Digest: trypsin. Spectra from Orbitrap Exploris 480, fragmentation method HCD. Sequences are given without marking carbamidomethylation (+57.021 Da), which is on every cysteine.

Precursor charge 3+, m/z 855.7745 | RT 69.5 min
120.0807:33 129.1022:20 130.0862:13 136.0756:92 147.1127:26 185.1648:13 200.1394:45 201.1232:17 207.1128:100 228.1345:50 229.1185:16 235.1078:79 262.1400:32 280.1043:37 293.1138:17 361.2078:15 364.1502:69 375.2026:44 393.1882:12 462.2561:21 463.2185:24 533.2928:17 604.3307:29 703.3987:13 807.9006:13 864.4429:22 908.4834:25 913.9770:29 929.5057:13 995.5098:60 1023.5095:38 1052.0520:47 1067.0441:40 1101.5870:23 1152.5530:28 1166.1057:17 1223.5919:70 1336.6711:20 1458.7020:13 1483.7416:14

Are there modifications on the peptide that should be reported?
No reportable modification.

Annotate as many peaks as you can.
{"147.11": "y1 +K", "262.14": "y2 +D", "361.21": "y3 +V", "462.26": "y4 +T", "533.29": "y5 +A", "604.33": "y6 +A", "703.40": "y7 +V", "1458.70": "y14", "807.90": "y15++ +R", "864.44": "y16++ +I", "913.98": "y17++ +V", "995.51": "y18++ +Y", "1052.05": "y19++ +L", "1101.59": "y20++ +V", "1166.11": "y21++ +E", "235.11": "b2 +AY", "364.15": "b3 +E", "463.22": "b4 +V", "129.10": "y1-H2O", "130.09": "y1-NH3", "207.11": "a2", "201.12": "int TV", "229.12": "int EV", "293.11": "int YE", "136.08": "Y immonium"}

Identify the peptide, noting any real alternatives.
AYEVLYVIRPDLDDEAVAATVDK
ID confidence: high
Also possible: -

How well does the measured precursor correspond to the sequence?
The m/z should be 855.7743 in theory, so the error is +0.3 ppm.